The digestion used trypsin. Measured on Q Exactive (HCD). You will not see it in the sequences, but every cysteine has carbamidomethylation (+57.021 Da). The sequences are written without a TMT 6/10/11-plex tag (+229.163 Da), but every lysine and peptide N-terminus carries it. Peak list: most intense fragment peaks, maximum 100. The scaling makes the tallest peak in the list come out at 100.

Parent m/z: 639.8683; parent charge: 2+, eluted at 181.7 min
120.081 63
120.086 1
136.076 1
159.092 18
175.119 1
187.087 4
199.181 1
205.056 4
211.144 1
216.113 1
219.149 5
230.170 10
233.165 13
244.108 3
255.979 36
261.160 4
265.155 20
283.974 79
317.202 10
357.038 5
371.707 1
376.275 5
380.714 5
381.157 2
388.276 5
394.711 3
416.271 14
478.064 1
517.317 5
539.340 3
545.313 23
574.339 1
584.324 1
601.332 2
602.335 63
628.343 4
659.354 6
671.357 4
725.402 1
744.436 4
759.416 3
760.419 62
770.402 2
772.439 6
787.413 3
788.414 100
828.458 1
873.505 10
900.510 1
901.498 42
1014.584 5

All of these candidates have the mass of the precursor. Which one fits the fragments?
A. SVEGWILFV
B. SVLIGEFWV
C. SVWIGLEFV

Answer: A

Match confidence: almost certain, 99%
What each peak is: 120.081 [immonium F], 159.092 [immonium W], 216.113 [internal GW-CO], 230.170 [tag ion], 233.165 [internal LF-CO], 244.108 [internal GW], 261.160 [internal LF], 265.155 [y2], 317.202 [b1], 388.276 [a2], 416.271 [b2], 517.317 [a3], 545.313 [b3], 574.339 [a4], 584.324 [b4-H2O], 602.335 [b4], 760.419 [a5], 770.402 [b5-H2O], 788.414 [b5], 873.505 [a6], 901.498 [b6], 1014.584 [b7]